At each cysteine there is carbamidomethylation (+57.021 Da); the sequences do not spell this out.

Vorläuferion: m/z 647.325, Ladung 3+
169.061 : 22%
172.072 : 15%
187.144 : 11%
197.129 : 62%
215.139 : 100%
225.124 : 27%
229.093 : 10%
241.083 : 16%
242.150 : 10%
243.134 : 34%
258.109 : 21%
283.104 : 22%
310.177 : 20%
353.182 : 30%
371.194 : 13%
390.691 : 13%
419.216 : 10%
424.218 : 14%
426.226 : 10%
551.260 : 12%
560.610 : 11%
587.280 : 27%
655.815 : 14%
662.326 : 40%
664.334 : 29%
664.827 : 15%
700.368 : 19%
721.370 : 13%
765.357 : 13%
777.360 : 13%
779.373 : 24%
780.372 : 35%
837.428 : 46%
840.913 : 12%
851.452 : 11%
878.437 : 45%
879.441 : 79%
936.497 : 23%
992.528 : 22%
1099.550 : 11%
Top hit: ELQELNNYVHIYNYK
Posterior probability: 99%
Modifications: none | Chemical formula: C89H130N22O27 | Monoisotopic mass: 1938.9476 Da | Matched intensity: 48% | Cleavages seen: 10 of 14 | Stretches of unproven order: E1-L2, E4-L5, Y14-K15
Peak annotations: a2+ (215.139) | b2-H2O+ (225.124) | internal NN (229.093) | internal LQ (242.150) | b2+ (243.134) | internal QE (258.109) | y2+ (310.177) | b3-H2O+ (353.182) | b3+ (371.194) | y6++ (419.216) | y3+ (424.218) | y4+ (587.280) | y10-NH3++ (655.815) | y10++ (664.334) | y5+ (700.368) | y6+ (837.428) | y13-NH3++ (840.913) | y7+ (936.497) | y8+ (1099.550)

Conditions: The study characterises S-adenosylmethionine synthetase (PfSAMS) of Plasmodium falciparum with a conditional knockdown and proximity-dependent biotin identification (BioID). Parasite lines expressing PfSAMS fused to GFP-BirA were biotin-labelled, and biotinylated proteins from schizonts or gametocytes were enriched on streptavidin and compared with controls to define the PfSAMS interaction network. Conditions of this sample: organism: Plasmodium falciparum; strain: NF54; extract: streptavidin pull-down of biotinylated proteins; method: nanoLC-MS/MS Orbitrap Exploris 480 DDA positive mode. The peptides come from proteins digested with trypsin. Fragmented by HCD.